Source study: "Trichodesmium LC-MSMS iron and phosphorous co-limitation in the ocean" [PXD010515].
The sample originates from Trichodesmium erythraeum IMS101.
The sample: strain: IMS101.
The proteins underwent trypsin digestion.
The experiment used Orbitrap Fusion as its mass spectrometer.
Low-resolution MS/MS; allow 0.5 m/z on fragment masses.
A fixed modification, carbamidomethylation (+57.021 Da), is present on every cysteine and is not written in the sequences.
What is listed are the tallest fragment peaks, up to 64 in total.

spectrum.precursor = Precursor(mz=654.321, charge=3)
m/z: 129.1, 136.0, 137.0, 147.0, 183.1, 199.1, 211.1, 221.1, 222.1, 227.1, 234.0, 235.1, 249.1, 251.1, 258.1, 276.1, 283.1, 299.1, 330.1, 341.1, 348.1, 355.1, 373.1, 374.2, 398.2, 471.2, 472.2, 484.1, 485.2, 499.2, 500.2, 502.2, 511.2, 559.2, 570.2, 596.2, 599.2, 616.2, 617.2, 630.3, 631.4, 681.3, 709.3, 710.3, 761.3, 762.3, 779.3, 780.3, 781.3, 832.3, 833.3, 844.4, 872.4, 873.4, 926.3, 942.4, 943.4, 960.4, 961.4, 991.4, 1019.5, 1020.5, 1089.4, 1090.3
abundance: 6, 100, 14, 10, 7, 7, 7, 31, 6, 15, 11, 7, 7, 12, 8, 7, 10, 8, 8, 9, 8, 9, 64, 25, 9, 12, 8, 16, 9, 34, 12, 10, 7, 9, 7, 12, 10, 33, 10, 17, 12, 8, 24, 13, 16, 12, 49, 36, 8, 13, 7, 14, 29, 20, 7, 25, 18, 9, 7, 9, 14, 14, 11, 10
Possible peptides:
  TFIHPLYFYYNEPEK [0.99]
Mods: none | Matched intensity: 61% | Bonds covered: 12 of 14 | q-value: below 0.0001 | From protein: Transglutaminase-like (Tery_1534, Q115K9) | Organism: Trichodesmium erythraeum | Residues whose order the peaks leave open: T1-F2, I3-H4
Assigned peaks: 147.0 y1, 276.1 y2, 373.1 y3, 502.2 y4, 616.2 y5, 779.3 y6, 942.4 y7, 1089.4 y8, 249.1 b2, 499.2 b4, 596.2 b5, 299.1 b5^2+, 709.3 b6, 872.4 b7, 1019.5 b8, 129.1 y1-18, 258.1 y2-18, 484.1 y4-18, 599.2 y5-17, 221.1 a2, 471.2 a4, 681.3 a6, 355.1 y3-18 or b6^2+, 136.0 Imm-Y, 500.2 b4 isotope, 617.2 y5 isotope, 710.3 b6 isotope, 873.4 b7 isotope, 943.4 y7 isotope